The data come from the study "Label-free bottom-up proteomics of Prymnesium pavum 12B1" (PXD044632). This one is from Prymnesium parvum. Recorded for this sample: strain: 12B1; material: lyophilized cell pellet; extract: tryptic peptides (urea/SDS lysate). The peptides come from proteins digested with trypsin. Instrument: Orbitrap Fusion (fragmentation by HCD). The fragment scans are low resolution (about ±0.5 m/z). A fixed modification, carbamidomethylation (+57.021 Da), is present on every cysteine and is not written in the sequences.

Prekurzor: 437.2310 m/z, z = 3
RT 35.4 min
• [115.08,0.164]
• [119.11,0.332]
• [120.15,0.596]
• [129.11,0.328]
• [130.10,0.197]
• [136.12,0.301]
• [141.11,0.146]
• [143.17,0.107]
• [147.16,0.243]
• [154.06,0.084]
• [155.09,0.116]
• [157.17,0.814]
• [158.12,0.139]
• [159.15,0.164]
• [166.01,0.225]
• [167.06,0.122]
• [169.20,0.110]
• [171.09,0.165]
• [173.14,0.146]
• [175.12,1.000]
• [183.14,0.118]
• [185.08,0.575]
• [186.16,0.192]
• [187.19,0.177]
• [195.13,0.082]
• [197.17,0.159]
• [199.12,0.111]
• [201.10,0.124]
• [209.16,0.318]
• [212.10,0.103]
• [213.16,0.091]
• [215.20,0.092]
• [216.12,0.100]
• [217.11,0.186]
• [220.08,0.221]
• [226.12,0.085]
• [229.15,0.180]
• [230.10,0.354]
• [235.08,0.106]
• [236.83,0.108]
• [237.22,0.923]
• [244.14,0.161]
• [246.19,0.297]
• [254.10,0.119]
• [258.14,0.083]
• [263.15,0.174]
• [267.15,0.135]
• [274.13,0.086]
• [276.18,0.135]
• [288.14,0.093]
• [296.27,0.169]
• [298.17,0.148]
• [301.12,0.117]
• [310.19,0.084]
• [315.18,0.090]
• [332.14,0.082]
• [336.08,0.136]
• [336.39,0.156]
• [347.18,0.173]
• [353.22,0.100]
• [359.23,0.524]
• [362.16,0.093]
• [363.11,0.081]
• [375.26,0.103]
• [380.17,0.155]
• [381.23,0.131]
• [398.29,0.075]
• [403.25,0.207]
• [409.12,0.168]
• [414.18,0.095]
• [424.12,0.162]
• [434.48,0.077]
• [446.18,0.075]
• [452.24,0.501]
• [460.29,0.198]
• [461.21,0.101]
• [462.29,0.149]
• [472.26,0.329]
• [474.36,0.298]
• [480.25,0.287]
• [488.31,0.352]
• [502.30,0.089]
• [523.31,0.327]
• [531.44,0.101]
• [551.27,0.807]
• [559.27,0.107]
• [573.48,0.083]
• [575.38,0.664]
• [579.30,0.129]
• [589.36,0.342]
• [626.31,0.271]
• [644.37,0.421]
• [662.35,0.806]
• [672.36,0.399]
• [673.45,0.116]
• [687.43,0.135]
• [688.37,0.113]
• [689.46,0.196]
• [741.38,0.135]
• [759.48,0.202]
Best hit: VHVSGAPSSELAR - 0.99
PTMs: none; Elemental formula: C55H92N18O19; Calculated mass: 1308.6786 Da; Error: -5.7 ppm; Intensity explained: 33%; Bonds covered: 9 of 12; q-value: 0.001; Taxon: Prymnesium parvum; Neutral mass: 1308.671 Da
Interpreted peaks: b2^2+ 119.11; y1 175.12; a2 209.16; y2-NH3 229.15; b2 237.22; y2 246.19; b6^2+ 276.18; y3 359.23; y7^2+ 380.17; y12-H2O^3+ 398.29; b5-H2O 462.29; b5 480.25; y4 488.31; b6 551.27; y5 575.38; y6 662.35; y7 759.48